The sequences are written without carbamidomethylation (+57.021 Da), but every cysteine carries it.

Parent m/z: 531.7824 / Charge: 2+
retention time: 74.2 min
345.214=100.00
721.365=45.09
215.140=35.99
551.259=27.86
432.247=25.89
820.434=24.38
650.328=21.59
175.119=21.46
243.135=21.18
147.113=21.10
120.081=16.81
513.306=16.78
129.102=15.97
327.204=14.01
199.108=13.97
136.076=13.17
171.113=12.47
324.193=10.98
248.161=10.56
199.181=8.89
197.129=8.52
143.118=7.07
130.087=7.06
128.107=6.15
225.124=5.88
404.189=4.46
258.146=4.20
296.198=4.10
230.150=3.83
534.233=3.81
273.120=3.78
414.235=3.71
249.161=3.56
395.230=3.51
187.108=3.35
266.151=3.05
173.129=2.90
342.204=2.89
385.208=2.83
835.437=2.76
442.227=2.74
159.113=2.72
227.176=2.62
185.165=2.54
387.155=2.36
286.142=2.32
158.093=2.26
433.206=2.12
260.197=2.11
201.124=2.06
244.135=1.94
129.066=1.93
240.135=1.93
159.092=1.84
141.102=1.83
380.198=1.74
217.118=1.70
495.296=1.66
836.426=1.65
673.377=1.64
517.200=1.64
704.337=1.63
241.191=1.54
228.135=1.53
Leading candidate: ELVAVFNDR
ID confidence: 99%
Next best: n/a
Modifications: none | Elemental formula: C47H75N13O15 | Precursor mass error: -0.3 ppm | Matched intensity: 45% | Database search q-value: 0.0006 | Observed mass: 1061.550 Da
Peak annotations: 120.081 = immonium F; 143.118 = VA-CO internal; 158.093 = y1-NH3+; 171.113 = VA internal; 175.119 = y1+; 215.140 = a2+; 225.124 = b2-H2O+; 243.135 = b2+; 273.120 = y2-NH3+; 324.193 = b3-H2O+; 342.204 = b3+; 395.230 = b4-H2O+; 404.189 = y3+; 534.233 = y4-NH3+; 551.259 = y4+; 650.328 = y5+; 704.337 = y6-NH3+; 721.365 = y6+; 820.434 = y7+

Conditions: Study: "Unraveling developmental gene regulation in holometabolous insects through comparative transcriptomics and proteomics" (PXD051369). The sample material stems from Bombyx mori. Recorded for this sample: material: whole animal; time: pupa, day 3 post-pupation; stage: pupa. The digest was prepared with trypsin. Setup: Orbitrap Exploris 480, HCD.